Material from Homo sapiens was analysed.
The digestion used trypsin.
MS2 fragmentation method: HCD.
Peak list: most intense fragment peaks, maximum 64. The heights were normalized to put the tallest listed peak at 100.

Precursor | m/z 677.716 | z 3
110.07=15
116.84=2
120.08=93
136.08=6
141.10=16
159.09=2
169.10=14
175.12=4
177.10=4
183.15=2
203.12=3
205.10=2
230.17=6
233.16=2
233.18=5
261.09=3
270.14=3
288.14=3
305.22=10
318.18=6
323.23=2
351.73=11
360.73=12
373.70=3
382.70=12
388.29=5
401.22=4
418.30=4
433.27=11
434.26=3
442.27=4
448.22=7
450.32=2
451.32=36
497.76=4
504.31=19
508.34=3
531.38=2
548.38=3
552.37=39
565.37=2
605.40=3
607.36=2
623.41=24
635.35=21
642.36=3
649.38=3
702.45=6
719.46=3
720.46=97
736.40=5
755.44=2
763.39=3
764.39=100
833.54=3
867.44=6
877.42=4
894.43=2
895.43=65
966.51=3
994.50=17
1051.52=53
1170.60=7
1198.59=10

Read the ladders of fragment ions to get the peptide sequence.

Neutral mass 2030.126 Da (precursor m/z 677.716, 3+).

y ladder, read from the C-terminal end, beginning with water plus a proton (19.018):
y1 451.32: +432.30 = K(+304.21)
y2 552.37: +101.05 = T
y3 623.41: +71.04 = A
y4 720.46: +97.05 = P
y5 833.54: +113.08 = L/I
From: last y ion; to: whole peptide (MH+); difference: 1197.59 = a stretch of undetermined residues

b series, N-terminal residue first, counted from a proton (1.007):
b1 433.27: +432.26 = Q with the terminal +304.21
b2 504.31: +71.04 = A
b3 635.35: +131.04 = M
b4 764.39: +129.04 = E
b5 895.43: +131.04 = M
b6 994.50: +99.07 = V
b7 1051.52: +57.02 = G
b8 1198.59: +147.07 = F

The peptide comes out as [+304.2071]-QAMEMVGFLPATK[+304.2071], calculated mass 2030.119 Da. Telling L from I takes more than these masses.

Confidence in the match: very strong, 99%
Labelled peaks: [(120.08, "immonium F"), (141.10, "PA-CO internal"), (169.10, "PA internal"), (177.10, "GF-CO internal"), (205.10, "GF internal"), (261.09, "ME internal"), (270.14, "PAT internal"), (288.14, "MVG internal"), (305.22, "tag ion"), (318.18, "GFL internal"), (351.73, "y4-H2O 2+"), (360.73, "y4 2+"), (433.27, "b1"), (451.32, "y1"), (504.31, "b2"), (552.37, "y2"), (605.40, "y3-H2O"), (607.36, "a3"), (623.41, "y3"), (635.35, "b3"), (702.45, "y4-H2O"), (720.46, "y4"), (736.40, "a4"), (764.39, "b4"), (833.54, "y5"), (867.44, "a5"), (877.42, "b5-H2O"), (895.43, "b5"), (966.51, "a6"), (994.50, "b6"), (1051.52, "b7"), (1170.60, "a8"), (1198.59, "b8")]